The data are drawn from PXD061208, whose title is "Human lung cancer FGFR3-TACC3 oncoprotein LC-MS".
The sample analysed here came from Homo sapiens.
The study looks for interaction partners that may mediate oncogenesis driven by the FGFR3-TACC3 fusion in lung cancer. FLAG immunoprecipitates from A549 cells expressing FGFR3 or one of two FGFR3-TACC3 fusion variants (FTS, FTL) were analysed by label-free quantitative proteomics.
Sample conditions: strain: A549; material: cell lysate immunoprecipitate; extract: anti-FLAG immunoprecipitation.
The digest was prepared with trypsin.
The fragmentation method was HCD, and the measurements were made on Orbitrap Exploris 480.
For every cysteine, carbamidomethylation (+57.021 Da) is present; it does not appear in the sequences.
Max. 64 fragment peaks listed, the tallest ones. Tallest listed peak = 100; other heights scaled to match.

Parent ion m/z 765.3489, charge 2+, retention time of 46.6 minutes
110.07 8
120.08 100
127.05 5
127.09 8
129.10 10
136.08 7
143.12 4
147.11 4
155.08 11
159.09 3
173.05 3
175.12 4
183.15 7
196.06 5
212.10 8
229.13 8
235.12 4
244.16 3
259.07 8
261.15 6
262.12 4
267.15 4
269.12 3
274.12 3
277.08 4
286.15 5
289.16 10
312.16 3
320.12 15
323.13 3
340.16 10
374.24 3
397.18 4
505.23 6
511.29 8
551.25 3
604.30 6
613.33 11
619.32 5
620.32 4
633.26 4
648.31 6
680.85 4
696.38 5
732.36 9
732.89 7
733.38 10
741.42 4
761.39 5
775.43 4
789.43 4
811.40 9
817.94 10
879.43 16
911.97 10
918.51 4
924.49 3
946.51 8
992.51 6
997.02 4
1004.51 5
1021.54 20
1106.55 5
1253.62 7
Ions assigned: 120.08 -> immonium F | 175.12 -> y1 | 259.07 -> b2-H2O | 277.08 -> b2 | 289.16 -> y2 | 505.23 -> y4 | 604.30 -> y5 | 732.36 -> y6 | 879.43 -> y7 | 992.51 -> y8 | 1106.55 -> y9 | 1253.62 -> y10
Match: EM[Oxidation]FNLFQVTDNR, probability 99%
PTMs: oxidation on M2
Molecular formula: C66H100N18O22S
Calculated mass: 1528.6980 Da
Mass error: -9.7 ppm
Explained intensity: 36%
Bond coverage: 9 of 11
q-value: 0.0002
Protein: Death-inducer obliterator 1 (DIDO1, Q9BTC0)
Precursor neutral mass: 1528.683 Da
Likely also present: GDFFPPERPQQLPHGLGGIGMGLGPGGQPIDANHLNK, 5+, precursor 764.58. Ions: 147.11 -> y1 | 173.05 -> b2 | 261.15 -> y2 | 320.12 -> b3 | 374.24 -> y3 | 696.38 -> y6 | 811.40 -> y7 | 924.49 -> y8 | 1021.54 -> y9